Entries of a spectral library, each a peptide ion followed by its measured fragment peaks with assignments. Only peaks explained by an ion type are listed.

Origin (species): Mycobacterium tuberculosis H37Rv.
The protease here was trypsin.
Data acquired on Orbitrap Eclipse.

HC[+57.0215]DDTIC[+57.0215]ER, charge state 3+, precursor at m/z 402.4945
[110.071,324] [H immonium]
[112.087,53] [R-NH3 immonium]
[133.043,86] [C(cam) immonium]
[158.092,232] [y1-NH3]
[175.119,989] [y1]
[298.098,139] [b2]
[304.162,85] [y2]
[395.110,89] [b3-H2O]
[413.124,123] [b3]
[447.172,101] [y3-NH3]
[464.193,1000] [y3]
[528.149,216] [b4]
[559.273,308] [y4-H2O]
[611.184,226] [b5-H2O]
[629.191,100] [b5]
Match confidence: very strong

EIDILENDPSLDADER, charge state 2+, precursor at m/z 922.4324
[175.119,114] [y1]
[201.124,142] [internal-SL]
[215.140,128] [a2]
[225.123,100] [b2-H2O]
[229.119,84] [internal-ID]
[243.135,147] [b2]
[304.162,320] [y2]
[340.150,369] [b3-H2O]
[342.201,78] [internal-IDI]
[358.162,428] [b3]
[443.251,110] [a4]
[453.233,68] [b4-H2O]
[471.246,223] [b4]
[490.226,147] [y4]
[605.249,100] [y5]
[902.423,1000] [y8]
[1017.451,171] [y9]
[1131.493,318] [y10]
[1260.529,298] [y11]
[1373.622,220] [y12]
Match confidence: very strong

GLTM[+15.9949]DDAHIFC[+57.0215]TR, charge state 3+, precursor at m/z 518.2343
[110.071,280] [H immonium]
[120.081,140] [F immonium]
[143.118,716] [a2]
[171.113,104] [b2]
[175.119,234] [y1]
[209.104,78] [internal-AH]
[417.210,262] [y6++]
[436.198,215] [y3]
[439.158,108] [internal-DDAH]
[452.728,226] [y7++]
[510.241,212] [y8++]
[567.755,336] [y9++]
[583.268,1000] [y4]
[609.271,105] [y10-CH4SO++]
[641.269,192] [y10++]
[659.797,303] [y11-CH4SO++]
[691.799,245] [y11++]
[696.352,780] [y5]
[833.411,380] [y6]
[904.446,221] [y7]
[1019.476,91] [y8]
[1134.501,230] [y9]
Match confidence: very strong